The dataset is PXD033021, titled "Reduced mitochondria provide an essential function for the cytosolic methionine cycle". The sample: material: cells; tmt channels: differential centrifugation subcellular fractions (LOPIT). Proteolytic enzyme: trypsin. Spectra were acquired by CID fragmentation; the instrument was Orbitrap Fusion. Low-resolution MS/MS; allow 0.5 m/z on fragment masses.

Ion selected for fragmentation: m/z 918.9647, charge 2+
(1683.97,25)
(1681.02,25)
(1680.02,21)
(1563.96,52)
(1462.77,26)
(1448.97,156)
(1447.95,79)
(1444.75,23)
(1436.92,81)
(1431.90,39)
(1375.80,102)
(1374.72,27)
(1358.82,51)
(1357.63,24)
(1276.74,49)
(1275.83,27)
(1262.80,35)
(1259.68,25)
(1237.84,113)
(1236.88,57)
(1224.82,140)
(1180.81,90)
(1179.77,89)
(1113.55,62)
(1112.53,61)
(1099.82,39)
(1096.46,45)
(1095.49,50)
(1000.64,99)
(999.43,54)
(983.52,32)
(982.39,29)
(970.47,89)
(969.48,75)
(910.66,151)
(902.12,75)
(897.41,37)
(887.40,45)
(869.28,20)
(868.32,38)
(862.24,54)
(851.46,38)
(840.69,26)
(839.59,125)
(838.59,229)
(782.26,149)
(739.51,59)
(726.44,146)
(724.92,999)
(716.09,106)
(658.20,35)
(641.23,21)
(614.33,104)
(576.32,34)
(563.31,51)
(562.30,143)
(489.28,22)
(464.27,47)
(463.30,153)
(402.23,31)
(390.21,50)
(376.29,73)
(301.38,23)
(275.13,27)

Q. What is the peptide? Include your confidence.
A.
* NC[+57.0215]DPNGPLMLYVSK[+229.1629] [99%]

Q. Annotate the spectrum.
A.
b2 275.13
y1 376.29
b3 390.21
y2 463.30
y2 iso1 464.27
y3 562.30
y3 iso1 563.31
b6-NH3 641.23
b6 658.20
y12 2+ 782.26
y5 838.59
y5 iso1 839.59
b8-NH3 851.46
b8 868.32
b8 iso1 869.28
y6 969.48
b9-NH3 982.39
b9 999.43
b10-NH3 1095.49
b10 1112.53
y8 1179.77
y9 1236.88
b12-NH3 1357.63
b12 1374.72
b13-NH3 1444.75
y11 1447.95

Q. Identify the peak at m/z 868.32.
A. It is b8 at m/z 868.32: the first 8 residues (NCDPNGPL), charge 1+.

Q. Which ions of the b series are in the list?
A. b2, b3, b6, b8, b9, b10 and b12.

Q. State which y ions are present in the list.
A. y1, y2, y3, y5, y6, y8, y9, y11 and y12.